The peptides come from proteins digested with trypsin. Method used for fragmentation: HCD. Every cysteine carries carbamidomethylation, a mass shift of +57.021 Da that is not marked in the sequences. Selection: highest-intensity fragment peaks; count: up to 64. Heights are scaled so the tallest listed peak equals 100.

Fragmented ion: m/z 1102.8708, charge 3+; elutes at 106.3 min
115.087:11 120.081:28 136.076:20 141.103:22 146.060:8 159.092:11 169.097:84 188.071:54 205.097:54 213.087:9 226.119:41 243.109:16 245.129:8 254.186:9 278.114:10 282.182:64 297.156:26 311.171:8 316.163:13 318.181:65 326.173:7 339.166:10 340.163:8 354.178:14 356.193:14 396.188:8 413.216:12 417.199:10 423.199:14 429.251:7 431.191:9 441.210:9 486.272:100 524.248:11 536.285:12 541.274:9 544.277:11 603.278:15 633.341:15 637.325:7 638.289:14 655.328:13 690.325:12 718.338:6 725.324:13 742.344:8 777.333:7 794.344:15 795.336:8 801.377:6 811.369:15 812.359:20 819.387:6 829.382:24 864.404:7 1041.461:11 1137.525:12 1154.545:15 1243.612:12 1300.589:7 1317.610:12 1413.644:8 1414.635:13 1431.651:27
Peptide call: QNIGQNSSPDIYNPQAGSITTATSLDFPALW - 99%
Modified residues: none | Error: +2.0 ppm | Backbone bonds with an ion: 14 of 30 | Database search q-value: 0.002 | Residues whose order the peaks leave open: Q1-N2, N6-S7, P9-D10, P14-D26, P28-A29
Fragment ions:
115.087 11 ?
120.081 28 immonium F
136.076 20 immonium Y
141.103 22 int(PA-CO)
146.060 8 ?
159.092 11 immonium W
169.097 84 int(PA)
188.071 54 ?
205.097 54 y1
213.087 9 int(PD)
226.119 41 int(PQ)
243.109 16 b2
245.129 8 int(FP)
254.186 9 ?
278.114 10 int(YN)
282.182 64 int(PAL)
297.156 26 int(PQA)
311.171 8 ?
316.163 13 ?
318.181 65 y2
326.173 7 int(PDI)
339.166 10 b3-NH3
340.163 8 int(NPQ)
354.178 14 int(PQAG)
356.193 14 b3
396.188 8 b4-NH3
413.216 12 b4
417.199 10 int(TSLD)
423.199 14 ?
429.251 7 int(FPAL)
431.191 9 int(DFPA)
441.210 9 int(PQAGS)
486.272 100 y4
524.248 11 b5-NH3
536.285 12 ?
541.274 9 b5
544.277 11 ?
603.278 15 int(PDIYN)
633.341 15 y5
637.325 7 ?
638.289 14 b6-NH3
655.328 13 ?
690.325 12 ?
718.338 6 ?
725.324 13 b7-NH3
742.344 8 b7
777.333 7 ?
794.344 15 ?
795.336 8 ?
801.377 6 ?
811.369 15 b8-H2O
812.359 20 b8-NH3
819.387 6 ?
829.382 24 b8
864.404 7 ?
1041.461 11 b10
1137.525 12 b11-NH3
1154.545 15 b11
1243.612 12 ?
1300.589 7 b12-NH3
1317.610 12 b12
1413.644 8 b13-H2O
1414.635 13 b13-NH3
1431.651 27 b13